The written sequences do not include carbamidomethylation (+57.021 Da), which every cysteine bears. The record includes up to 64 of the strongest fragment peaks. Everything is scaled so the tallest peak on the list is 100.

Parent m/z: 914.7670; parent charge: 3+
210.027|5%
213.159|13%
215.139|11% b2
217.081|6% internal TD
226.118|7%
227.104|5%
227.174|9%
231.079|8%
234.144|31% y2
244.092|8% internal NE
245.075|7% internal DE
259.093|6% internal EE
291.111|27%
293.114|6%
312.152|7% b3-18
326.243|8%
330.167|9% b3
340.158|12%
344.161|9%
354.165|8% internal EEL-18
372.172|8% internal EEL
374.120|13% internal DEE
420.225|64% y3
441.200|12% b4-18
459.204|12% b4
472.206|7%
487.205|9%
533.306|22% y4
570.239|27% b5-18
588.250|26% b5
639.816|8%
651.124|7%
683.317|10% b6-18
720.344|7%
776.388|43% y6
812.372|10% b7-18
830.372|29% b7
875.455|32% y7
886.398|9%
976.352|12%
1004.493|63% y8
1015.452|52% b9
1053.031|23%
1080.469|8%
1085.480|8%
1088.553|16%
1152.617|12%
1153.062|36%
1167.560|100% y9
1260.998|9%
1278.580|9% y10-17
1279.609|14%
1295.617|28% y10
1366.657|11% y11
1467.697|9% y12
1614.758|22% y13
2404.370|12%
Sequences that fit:
1. LTDEELEGQIM[Oxidation]TAQYEVNEIWSK, 99%
Modified residues: oxidation on M11; Chemical formula: C119H184N28O44S; Monoisotopic mass: 2741.2742 Da; Error: +1.8 ppm; Matched intensity: 69%; Source protein: Mitochondrial-processing peptidase subunit alpha (SMACR_00087, A0A8S8ZDQ6); Location: 160-182

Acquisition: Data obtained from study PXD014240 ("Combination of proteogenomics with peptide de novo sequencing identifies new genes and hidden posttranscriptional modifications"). The sample analysed here came from Sordaria macrospora. Conditions of this sample: strain: R19027 (wild type); genotype: wild type; genome: PRJNA391581; material: mycelium; time: 7 days; medium: BMM liquid medium; method: trypsin digestion, pH 8. The digesting enzyme was trypsin.